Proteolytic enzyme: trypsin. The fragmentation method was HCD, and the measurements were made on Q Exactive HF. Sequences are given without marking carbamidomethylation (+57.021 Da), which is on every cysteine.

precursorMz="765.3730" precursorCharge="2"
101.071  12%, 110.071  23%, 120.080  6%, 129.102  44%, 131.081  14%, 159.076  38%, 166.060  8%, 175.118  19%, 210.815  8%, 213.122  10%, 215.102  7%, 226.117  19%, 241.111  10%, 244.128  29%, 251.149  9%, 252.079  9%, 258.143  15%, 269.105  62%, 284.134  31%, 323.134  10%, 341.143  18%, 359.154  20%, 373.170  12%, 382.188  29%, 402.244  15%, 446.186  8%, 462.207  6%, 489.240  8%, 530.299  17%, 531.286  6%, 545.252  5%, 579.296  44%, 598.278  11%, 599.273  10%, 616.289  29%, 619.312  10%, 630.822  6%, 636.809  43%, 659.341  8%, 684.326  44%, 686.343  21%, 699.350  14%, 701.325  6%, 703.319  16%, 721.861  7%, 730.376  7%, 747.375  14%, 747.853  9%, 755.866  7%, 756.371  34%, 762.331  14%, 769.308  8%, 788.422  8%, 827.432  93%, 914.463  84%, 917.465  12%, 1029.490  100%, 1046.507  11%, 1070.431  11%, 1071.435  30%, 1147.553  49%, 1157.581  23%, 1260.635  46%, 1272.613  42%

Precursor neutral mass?
Neutral mass = 2 × (m/z − 1.00728) = 1528.731 Da.

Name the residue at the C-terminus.
R, arginine.

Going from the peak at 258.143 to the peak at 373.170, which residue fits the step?
A difference of 115.027 is observed; it matches aspartate (D), residue mass 115.027.

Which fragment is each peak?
{"immonium Q": 101.071, "a2": 131.081, "b2": 159.076, "y1": 175.118, "int. VD": 215.102, "int. DK": 244.128, "b3": 258.143, "int. DKD": 359.154, "b4": 373.170, "y4": 402.244, "int. DKDS": 446.186, "y5": 530.299, "y11^2": 579.296, "b6-18": 598.278, "b6": 616.289, "y12^2": 636.809, "y6": 659.341, "y13^2": 686.343, "b7": 703.319, "y14^2": 721.861, "y7": 730.376, "precursor-18^2": 756.371, "y8": 827.432, "y9": 914.463, "y10": 1029.490, "y11": 1157.581, "y12": 1272.613}

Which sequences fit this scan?
1) SAVDKDSPAEQGGLR [90%]